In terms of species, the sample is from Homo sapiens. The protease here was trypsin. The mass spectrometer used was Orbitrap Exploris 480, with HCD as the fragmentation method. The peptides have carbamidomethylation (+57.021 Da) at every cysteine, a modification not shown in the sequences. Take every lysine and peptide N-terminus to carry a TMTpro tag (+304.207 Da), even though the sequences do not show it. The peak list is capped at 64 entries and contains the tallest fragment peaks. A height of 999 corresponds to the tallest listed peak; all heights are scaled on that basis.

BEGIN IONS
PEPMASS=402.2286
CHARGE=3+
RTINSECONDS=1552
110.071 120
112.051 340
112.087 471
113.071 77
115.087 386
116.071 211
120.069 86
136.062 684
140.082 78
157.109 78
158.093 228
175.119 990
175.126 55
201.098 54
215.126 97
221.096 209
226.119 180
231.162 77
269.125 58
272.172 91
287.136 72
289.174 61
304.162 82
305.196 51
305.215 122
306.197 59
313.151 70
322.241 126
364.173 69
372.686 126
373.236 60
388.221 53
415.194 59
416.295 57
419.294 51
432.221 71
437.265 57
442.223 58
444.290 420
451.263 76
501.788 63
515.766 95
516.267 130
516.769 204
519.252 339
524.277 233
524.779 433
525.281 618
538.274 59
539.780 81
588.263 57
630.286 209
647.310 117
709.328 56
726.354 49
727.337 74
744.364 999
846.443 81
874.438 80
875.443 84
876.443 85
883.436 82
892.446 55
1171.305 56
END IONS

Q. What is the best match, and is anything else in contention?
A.
* RPQSQER	confident, 99%

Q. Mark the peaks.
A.
y1 +R	175.119
y2 +E	304.162
y3 +Q	432.221
y4 +S	519.252
y5 +Q	647.310
y6 +P	744.364
y6 2+	372.686
b1 2+ +R	231.162
b5 2+	451.263
y1-H2O	157.109
y1-NH3	158.093
y2-NH3	287.136
y3-NH3	415.194
y5-NH3	630.286
y6-H2O	726.354
y6-NH3	727.337
y6-NH3 2+	364.173
int(PQS)	313.151
immonium R-NH3	112.087
tag ion	305.215